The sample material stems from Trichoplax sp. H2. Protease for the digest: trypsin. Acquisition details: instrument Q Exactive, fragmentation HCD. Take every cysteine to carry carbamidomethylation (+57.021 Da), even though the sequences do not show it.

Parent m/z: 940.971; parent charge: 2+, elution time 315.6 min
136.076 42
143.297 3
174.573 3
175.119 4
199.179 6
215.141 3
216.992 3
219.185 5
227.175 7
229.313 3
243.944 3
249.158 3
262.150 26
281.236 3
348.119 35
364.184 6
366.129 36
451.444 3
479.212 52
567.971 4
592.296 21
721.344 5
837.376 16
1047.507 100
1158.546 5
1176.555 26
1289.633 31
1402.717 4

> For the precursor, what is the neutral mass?
Take the m/z, subtract 1.00728, multiply what remains by 2, and you get 1879.927 Da.

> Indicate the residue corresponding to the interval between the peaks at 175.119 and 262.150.
The residue matching the gap of 87.031 is serine (S), residue mass 87.032.

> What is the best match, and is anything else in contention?
1) DSYLILEPLPAEYDSR (0.99)

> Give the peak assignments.
y(9) 1047.51, b(4) 479.21, immonium Y 136.08, b(3) 366.13, b(3)-H2O 348.12, y(11) 1289.63, y(2) 262.15, y(10) 1176.56, b(5) 592.30, y(7) 837.38, int(LI) 227.18, int(LI-CO) 199.18, int(SYL) 364.18, y(10)-H2O 1158.55, y(12) 1402.72, y(1) 175.12

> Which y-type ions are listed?
y1, y2, y7, y9, y10, y11 and y12.

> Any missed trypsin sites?
None present.

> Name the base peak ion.
At m/z 1047.507: y(9), corresponding to the last 9 residues (PLPAEYDSR), charge 1+.